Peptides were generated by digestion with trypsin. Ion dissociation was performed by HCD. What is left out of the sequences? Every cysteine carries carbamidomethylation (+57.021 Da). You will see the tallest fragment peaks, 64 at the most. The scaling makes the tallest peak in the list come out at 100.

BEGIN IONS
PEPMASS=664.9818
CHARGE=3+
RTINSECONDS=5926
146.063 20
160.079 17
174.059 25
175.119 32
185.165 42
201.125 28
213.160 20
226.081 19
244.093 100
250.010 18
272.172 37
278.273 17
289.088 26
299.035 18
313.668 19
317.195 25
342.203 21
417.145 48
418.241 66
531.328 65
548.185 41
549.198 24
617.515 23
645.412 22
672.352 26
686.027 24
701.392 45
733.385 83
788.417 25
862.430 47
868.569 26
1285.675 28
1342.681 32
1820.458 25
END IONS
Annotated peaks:
- 175.119: y1
- 317.195: y3
- 418.241: y4
- 531.328: y5
- 733.385: y7
- 862.430: y8
- 174.059: b1
- 289.088: b2
- 417.145: b3
- 548.185: b4
- 146.063: a1
- 185.165: internal LV-CO
- 213.160: internal LV
- 244.093: internal DQ
- 342.203: internal LVE
Suggested sequence: (ac)-MDQMLVEELESDITAAR
Estimated probability: 99%
Theoretical neutral mass: 1991.9180 Da | Precursor mass error: +2.8 ppm | Matched intensity: 58% | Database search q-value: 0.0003 | Measured neutral mass: 1991.924 Da | Order not shown by the fragments: L5-L9, S11-D12